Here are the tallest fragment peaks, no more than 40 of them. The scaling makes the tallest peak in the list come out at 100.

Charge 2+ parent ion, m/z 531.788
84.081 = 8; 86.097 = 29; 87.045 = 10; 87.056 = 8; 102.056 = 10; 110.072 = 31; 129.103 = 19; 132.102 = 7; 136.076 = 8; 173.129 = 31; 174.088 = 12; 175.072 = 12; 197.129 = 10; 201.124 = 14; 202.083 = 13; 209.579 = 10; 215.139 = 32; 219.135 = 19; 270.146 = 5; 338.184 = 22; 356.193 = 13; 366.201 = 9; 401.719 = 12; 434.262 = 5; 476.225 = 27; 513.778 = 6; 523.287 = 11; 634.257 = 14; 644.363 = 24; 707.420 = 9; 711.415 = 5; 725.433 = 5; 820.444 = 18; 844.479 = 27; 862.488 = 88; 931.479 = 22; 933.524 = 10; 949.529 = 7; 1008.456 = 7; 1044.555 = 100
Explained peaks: 215.14 is a2, 86.10 is Imm-L/I, 931.48 is b8, 219.14 is y2, 820.44 is y7, 201.12 is y2-H2O, 401.72 is y7-H2O++, 102.06 is a1, 933.52 is y8, 84.08 is Imm-K-NH3, 132.10 is y1, 434.26 is y4
Top hit: ELEEKKSSL
Match confidence: very strong, 99%
Intensity explained: 25%; Bonds covered: 5 of 8; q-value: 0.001; Protein: Little elongation complex subunit 1 (ICE1, Q9Y2F5); Location: 98-106; Species: Homo sapiens; Stretches of unproven order: E3-K5, K6-S7

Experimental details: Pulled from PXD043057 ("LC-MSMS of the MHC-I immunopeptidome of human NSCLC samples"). The sample originates from Homo sapiens. Recorded for this sample: material: lung tumor tissue; clinical group: non-small cell lung carcinoma; extract: MHC class I immunoprecipitation (W6/32), eluted peptides. The peptides under study were measured in the absence of a protease digestion step. Instrument for these spectra: orbitrap.